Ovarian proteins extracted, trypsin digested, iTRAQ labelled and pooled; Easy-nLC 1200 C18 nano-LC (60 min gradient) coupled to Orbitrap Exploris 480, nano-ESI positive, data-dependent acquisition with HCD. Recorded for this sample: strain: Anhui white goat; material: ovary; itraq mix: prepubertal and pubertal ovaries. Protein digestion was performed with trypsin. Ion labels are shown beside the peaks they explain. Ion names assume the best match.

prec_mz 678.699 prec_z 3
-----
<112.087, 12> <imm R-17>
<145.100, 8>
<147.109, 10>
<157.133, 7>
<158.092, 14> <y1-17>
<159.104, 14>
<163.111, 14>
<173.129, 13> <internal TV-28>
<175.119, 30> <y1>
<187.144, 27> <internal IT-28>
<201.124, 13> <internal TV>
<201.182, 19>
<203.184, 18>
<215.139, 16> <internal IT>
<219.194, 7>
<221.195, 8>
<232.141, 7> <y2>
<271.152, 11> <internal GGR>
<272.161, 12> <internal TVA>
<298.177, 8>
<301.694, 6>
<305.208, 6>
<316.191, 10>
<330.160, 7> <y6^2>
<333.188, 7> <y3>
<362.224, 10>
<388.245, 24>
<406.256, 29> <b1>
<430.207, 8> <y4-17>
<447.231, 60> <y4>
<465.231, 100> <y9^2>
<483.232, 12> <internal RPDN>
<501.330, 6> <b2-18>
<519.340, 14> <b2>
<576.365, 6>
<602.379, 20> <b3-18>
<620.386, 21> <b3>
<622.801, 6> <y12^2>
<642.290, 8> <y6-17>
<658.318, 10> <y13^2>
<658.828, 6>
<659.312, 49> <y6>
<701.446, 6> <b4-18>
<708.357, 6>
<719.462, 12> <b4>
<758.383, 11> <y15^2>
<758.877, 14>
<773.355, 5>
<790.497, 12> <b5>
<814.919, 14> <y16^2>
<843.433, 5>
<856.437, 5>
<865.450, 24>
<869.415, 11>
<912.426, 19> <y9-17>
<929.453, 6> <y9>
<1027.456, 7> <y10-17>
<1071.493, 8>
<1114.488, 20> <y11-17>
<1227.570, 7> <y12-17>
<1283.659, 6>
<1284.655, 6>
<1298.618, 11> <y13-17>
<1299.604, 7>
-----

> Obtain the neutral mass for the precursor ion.
Take the m/z, subtract 1.00728, multiply what remains by 3, and you get 2033.075 Da.

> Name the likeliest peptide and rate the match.
(+304.21)-TITVALSDGGRPDNTGR
Estimated confidence: 0.99

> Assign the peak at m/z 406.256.
The signal at m/z 406.256 corresponds to b1, namely the first residue (T), charge 1+.